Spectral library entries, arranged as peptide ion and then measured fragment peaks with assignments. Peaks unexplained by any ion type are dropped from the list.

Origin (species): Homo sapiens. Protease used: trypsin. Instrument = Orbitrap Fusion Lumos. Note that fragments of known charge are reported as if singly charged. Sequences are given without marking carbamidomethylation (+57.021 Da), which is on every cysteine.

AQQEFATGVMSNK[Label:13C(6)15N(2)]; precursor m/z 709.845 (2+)
120.081 93 immonium F
137.117 126 y1-H2O
155.127 75 y1
159.076 34 int. TG
183.076 247 b2-NH3
200.103 402 b2
230.113 96 int. ATG
240.098 87 int. QE-H2O
258.109 178 int. QE
269.170 117 y2
328.162 114 b3
356.202 152 y3
405.177 44 int. QEF
457.205 104 b4
487.243 361 y4
586.313 41 y5
643.333 382 y6
675.310 57 b6
744.382 542 y7
815.418 798 y8
962.486 999 y9
1091.529 787 y10
1201.580 260 y11-H2O
1202.564 354 y11-NH3
1219.589 931 y11
Certainty: 99%